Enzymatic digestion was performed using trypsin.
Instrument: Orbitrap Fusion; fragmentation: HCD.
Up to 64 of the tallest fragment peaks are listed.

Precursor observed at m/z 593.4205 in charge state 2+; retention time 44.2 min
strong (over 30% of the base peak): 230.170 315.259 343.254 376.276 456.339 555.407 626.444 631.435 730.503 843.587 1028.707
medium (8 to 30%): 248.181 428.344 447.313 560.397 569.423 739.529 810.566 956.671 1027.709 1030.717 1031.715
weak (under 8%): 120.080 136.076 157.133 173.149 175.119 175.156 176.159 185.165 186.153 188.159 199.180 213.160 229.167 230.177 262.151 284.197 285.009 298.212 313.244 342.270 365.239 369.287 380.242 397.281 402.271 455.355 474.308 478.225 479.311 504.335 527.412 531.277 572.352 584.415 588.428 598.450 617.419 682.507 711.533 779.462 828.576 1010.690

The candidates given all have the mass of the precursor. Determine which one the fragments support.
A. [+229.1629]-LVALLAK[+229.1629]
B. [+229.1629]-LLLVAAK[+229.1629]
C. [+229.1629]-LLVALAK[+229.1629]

Choose C, [+229.1629]-LLVALAK[+229.1629]. Matches among the b and y ions: 8 for A, 10 for B and 12 for C.

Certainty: 99%
Peak identities:
internal-LV-CO 185.165
internal-LV 213.160
whole tag 230.170
internal-LVA 284.197
a1 315.259
b1 343.254
y1 376.276
internal-LVAL 397.281
a2 428.344
y2 447.313
b2 456.339
a3 527.412
b3 555.407
y3 560.397
parent-H2O 2+ 584.415
a4 598.450
b4 626.444
y4 631.435
a5 711.533
y5 730.503
b5 739.529
b6 810.566
y6 843.587